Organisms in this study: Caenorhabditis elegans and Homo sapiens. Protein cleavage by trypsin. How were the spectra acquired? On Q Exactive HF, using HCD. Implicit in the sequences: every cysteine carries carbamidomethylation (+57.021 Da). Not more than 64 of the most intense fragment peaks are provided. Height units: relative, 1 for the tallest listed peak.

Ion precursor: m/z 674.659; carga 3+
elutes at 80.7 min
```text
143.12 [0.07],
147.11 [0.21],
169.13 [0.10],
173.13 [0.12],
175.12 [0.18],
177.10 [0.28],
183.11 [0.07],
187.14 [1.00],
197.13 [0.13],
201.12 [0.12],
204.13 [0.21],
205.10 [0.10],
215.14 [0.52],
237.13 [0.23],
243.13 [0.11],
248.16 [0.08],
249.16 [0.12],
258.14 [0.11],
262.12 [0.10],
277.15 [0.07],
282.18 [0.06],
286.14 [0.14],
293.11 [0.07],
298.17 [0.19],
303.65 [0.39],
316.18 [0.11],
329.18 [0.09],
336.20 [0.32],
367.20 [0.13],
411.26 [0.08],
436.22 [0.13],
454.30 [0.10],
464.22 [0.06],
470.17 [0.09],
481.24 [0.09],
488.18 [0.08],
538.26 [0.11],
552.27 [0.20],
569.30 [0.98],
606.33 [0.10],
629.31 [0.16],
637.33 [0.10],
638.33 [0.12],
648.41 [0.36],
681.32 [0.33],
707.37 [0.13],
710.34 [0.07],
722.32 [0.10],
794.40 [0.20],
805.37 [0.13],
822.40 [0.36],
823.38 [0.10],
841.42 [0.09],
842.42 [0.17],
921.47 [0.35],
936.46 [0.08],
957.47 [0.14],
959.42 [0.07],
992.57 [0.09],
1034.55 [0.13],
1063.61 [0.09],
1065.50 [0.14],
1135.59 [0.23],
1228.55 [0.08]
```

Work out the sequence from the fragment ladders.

For the precursor at m/z 674.659 in charge state 3+, the neutral mass is 2020.955 Da.

y series, C-terminal end first, starting from the mass of water plus a proton (19.018):
y1 147.11: +128.09 = K
y2 204.13: +57.02 = G
y3 367.20: +163.07 = Y
y4 481.24: +114.04 = N
y5 552.27: +71.03 = A
y6 681.32: +129.05 = E
y7 794.40: +113.08 = L/I
y8 957.47: +163.07 = Y
Subtracting the last y ion from MH+: 1064.49 = residues not identified by this step

From a start of one proton (1.007), the b ions read from the N-terminal end:
b2 237.13: +236.12 = tentatively H + V, order unknown
b3 336.20: +99.07 = V
b ion 722.32: +386.12 = residues not identified by this step
b ion 823.38: +101.06 = T
b ion 936.46: +113.08 = L/I
b ion 1065.50: +129.04 = E
b ion 1228.55: +163.05 = Y

Together the steps give <236.12>V<386.12>TLEYLEANYGK, with each open stretch written as its mass. Mass does not tell L from I, so L stands for either.

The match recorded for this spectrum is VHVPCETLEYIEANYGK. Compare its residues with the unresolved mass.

The gap of 236.12 is VH, calculated 236.127.
The gap of 386.12 is PC(+57.02)E, calculated 386.126.
Its calculated mass is 2020.956 Da, and the precursor gives 2020.955.

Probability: 0.99
Peaks accounted for:
147.11 y1
204.13 y2
367.20 y3
481.24 y4
552.27 y5
681.32 y6
794.40 y7
957.47 y8
237.13 b2
336.20 b3
722.32 b6
823.38 b7
936.46 b8
1065.50 b9
1228.55 b10
464.22 y4-NH3
805.37 b7-H2O
488.18 PCET internal
Further peaks fit a co-eluting peptide: TLTIVDTGIGMTK (2+, m/z 675.37): b2 215.14, y2 248.16, b3 316.18, y4 436.22, y6 606.33, y7 707.37, y8 822.40, y9 921.47, y10 1034.55